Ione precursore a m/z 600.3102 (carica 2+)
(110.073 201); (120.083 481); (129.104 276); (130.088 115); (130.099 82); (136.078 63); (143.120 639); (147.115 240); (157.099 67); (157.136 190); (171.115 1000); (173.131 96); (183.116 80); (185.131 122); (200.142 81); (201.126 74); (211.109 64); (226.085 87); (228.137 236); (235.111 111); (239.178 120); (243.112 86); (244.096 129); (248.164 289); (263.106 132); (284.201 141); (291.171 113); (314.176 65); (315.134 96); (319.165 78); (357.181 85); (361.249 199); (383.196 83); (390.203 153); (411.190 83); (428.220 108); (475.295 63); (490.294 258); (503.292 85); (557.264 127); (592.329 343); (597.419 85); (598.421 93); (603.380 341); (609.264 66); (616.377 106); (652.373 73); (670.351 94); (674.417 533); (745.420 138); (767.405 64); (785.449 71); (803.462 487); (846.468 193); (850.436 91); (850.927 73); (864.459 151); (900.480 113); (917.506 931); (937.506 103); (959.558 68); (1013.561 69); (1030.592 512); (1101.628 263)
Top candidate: FDSDFLTVQK
How sure: fairly confident, 90%
Runners-up: nothing close
Mods: none
Molecular formula: C55H82N12O18
Monoisotopic mass: 1198.5870 Da
Error: +15.7 ppm
Intensity explained: 10%
Cleavages seen: 3 of 9
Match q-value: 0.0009
Protein: Gfo/Idh/MocA family oxidoreductase (RAK27_04120, A0AAW9JN43)
Location: 124-133
Taxon: Carnobacterium maltaromaticum
Measured neutral mass: 1198.606 Da
Fragment ions: {"immonium F": 120.083, "y1-NH3": 130.088, "y1": 147.115, "a2": 235.111, "b2": 263.106, "y4": 475.295, "y8": 937.506}

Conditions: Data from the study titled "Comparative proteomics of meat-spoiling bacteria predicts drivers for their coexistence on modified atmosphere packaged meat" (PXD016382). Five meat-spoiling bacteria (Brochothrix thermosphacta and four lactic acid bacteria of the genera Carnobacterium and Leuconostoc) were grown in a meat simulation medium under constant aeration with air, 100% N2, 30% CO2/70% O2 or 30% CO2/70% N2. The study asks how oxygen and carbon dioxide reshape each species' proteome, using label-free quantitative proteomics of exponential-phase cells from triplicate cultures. Sample conditions: material: bacterial cells; medium: meat simulation medium; time: exponential growth phase. For digestion, trypsin was used. Spectra were recorded on Q Exactive HF-X using HCD fragmentation.